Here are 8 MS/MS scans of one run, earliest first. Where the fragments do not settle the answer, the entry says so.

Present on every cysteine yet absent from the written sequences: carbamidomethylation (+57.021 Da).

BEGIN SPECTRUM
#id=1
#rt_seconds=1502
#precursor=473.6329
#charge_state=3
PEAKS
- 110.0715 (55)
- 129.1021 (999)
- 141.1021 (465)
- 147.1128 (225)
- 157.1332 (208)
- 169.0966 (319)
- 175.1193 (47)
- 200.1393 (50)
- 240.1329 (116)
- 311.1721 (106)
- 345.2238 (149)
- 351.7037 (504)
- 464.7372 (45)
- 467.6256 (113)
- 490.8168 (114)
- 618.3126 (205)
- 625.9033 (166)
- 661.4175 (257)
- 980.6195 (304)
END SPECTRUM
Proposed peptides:
1. PAAAKPAAAKKPAVK, highly likely, 90%
Calculated monoisotopic mass: 1417.8769 Da
Matched intensity: 73%
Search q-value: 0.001
Protein match: Polyhydroxyalkanoate granule-associated protein GA2 (PP_5007, Q88D21)
Residues: 200-214
Peak assignments: 147.1128 = y1, 980.6195 = y10, 490.8168 = y10(2+), 625.9033 = y13(2+), 661.4175 = y14(2+), 169.0966 = b2, 240.1329 = b3, 311.1721 = b4, 129.1021 = y1-18, 141.1021 = a2, 467.6256 = precursor-18(3+), 200.1393 = int AK

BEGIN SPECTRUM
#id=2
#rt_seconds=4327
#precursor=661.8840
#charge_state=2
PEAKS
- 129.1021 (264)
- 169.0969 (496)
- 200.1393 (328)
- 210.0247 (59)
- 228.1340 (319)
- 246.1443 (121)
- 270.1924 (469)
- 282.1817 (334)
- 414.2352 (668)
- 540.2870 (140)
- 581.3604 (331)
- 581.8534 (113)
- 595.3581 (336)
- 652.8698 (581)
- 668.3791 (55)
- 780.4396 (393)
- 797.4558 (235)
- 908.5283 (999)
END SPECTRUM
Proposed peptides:
1. RIPINGEKPALN isolated at M+1, highly likely, 90%
Calculated monoisotopic mass: 1320.7514 Da
Matched intensity: 76%
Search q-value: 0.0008
Protein match: Small heat shock protein IbpA (ibpA, Q88LF1)
Residues: 138-149
Peak assignments: 246.1443 = y2, 414.2352 = y4, 270.1924 = b2, 780.4396 = b7, 908.5283 = b8, 595.3581 = b11(2+), 228.1340 = y2-18, 652.8698 = precursor-17(2+), 169.0969 = int PA, 282.1817 = int PAL

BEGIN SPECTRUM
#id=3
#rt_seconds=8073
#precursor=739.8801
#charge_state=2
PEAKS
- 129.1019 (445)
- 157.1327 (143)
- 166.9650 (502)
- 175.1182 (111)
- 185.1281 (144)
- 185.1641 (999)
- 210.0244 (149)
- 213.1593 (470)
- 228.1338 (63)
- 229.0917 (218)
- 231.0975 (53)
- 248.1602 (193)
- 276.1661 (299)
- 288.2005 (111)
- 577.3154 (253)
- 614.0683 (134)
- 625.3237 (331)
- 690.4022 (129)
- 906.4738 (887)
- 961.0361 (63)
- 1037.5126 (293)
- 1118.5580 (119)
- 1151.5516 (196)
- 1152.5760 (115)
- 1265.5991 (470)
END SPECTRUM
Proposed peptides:
1. VLNNMSELSLETK isolated at M+1, almost certain, 99%
Calculated monoisotopic mass: 1476.7494 Da
Matched intensity: 68%
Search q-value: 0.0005
Protein match: L-lactate dehydrogenase (lldD, Q88DT3)
Residues: 51-63
Peak assignments: 248.1602 = y2, 577.3154 = y5, 690.4022 = y6, 906.4738 = y8, 1037.5126 = y9, 1151.5516 = y10, 1265.5991 = y11, 213.1593 = b2, 129.1019 = y1-18, 185.1641 = a2, 228.1338 = int LN, 229.0917 = int NN, 231.0975 = int ET

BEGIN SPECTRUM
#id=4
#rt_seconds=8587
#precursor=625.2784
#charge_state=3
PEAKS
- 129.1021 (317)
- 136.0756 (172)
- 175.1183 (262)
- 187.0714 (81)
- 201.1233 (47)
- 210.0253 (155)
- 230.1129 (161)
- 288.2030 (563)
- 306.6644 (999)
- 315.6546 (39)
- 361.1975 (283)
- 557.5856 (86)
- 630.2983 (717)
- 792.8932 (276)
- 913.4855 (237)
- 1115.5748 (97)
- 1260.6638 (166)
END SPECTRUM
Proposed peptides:
1. GELSPDAGDCQLPGDWR isolated at M+1, more likely than not, 75%
2. GELTPDGGDCQLPGDWR isolated at M+1, less likely, 15%
Another sequence also explains some of the peaks.
Peak assignments, assuming the first: 175.1183 = y1, 361.1975 = y2, 630.2983 = y5, 315.6546 = y5(2+), 187.0714 = b2

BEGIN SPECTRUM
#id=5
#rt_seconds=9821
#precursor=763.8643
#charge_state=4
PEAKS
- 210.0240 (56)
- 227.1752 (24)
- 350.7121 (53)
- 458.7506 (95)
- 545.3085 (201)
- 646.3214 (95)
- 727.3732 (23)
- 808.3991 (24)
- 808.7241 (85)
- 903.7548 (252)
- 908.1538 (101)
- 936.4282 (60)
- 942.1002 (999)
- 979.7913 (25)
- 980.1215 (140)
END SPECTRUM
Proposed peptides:
1. LIDGN(+0.98)DEDLERFVNEYPDTDRQQLR isolated at M+1, less likely, 35%
2. LIDGNDEDLERFVN(+0.98)EYPDTDRQQLR isolated at M+1, less likely, 30%
3. LIDGNDEDLERFVNEYPDTDRQQLR isolated at M+2, less likely, 25%
A deamidated peptide is hard to tell from a heavier isotope of the unmodified one.
Protein match: Dual-action ribosomal maturation protein DarP (darP, Q88PA9)
Residues: 112-136
Peak assignments, assuming the first: 350.7121 = y5(2+), 458.7506 = y7(2+), 646.3214 = y10(2+), 808.3991 = y19(3+), 980.1215 = y24(3+), 227.1752 = b2

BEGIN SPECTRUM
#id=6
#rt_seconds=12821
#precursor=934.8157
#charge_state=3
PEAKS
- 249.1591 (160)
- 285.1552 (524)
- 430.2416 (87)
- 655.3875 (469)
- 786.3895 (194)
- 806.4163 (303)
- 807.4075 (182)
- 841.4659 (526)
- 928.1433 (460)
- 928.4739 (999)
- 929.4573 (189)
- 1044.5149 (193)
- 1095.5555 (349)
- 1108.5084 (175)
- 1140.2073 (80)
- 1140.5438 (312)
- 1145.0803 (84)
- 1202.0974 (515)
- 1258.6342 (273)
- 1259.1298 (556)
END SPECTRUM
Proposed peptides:
1. QGVIDVTPLRFDMPAGFDWPKPGTR isolated at M+2, highly likely, 90%
Calculated monoisotopic mass: 2799.4167 Da
Matched intensity: 67%
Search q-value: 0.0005
Protein match: Molybdopterin molybdenumtransferase (moeA, Q88L14)
Residues: 326-350
Peak assignments: 430.2416 = y4, 655.3875 = y6, 841.4659 = y7, 1202.0974 = y21(2+), 1258.6342 = y22(2+), 285.1552 = b3, 928.1433 = precursor-18(3+), 928.4739 = precursor-17(3+), 1259.1298 = y22(2+) 13C

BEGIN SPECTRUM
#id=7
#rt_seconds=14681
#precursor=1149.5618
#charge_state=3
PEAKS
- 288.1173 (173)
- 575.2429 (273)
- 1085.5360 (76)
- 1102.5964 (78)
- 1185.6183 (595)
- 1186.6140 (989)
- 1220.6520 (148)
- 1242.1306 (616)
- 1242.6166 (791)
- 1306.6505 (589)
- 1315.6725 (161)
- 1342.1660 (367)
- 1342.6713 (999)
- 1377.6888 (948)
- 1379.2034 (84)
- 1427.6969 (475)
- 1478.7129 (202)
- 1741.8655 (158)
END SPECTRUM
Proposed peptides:
1. TTGFDAVAAEGGSAAVEAVGAAHNAGISAFVGEELAK isolated at M+1, about even, 50%
Peak assignments: 1220.6520 = y12, 1242.1306 = y27(2+), 1306.6505 = y28(2+), 1342.1660 = y29(2+), 1377.6888 = y30(2+), 575.2429 = b6-18, 1342.6713 = y29(2+) 13C

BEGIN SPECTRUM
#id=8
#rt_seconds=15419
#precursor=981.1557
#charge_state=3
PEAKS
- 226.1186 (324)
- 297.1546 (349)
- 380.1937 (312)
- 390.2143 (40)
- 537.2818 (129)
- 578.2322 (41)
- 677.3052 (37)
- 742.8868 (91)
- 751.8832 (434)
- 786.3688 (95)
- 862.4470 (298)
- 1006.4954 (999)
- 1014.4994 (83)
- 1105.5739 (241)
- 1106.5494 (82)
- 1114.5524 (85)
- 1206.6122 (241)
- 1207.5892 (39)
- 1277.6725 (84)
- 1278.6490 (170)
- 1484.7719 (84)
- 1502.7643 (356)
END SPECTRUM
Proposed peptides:
1. VSM(+15.99)DMLSIDLTDVPQATVGSPVEFWGK isolated at M+3, about even, 45%
2. VSMDM(+15.99)LSIDLTDVPQATVGSPVEFWGK isolated at M+3, about even, 45%
The fragments leave the site open.
Protein match: Alanine racemase, catabolic (dadX, Q88CB2)
Residues: 299-325
Peak assignments, assuming the first: 390.2143 = y3, 537.2818 = y4, 862.4470 = y7, 1006.4954 = y9, 1105.5739 = y10, 1206.6122 = y11, 1277.6725 = y12, 1502.7643 = y14, 751.8832 = y14(2+), 1484.7719 = y14-18, 742.8868 = y14-18(2+), 1014.4994 = y19-18(2+), 1114.5524 = y21-18(2+), 226.1186 = int PQ, 297.1546 = int PQA

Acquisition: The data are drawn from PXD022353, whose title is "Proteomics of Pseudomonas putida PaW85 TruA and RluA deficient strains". Sample organism: Pseudomonas putida KT2440. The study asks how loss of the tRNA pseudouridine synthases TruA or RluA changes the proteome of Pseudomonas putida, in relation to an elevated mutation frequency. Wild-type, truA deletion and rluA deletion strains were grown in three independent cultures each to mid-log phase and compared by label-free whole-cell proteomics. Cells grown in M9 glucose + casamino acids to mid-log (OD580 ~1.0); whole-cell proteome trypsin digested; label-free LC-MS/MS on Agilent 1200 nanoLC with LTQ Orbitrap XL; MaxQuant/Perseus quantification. Conditions of this sample: strain: PaW85 (KT2440 isogenic); material: whole cells; genotype: rluA deletion; medium: M9 glucose + casamino acids; time: mid-log phase. Protease used: trypsin. Mass spectrometer used: LTQ Orbitrap XL.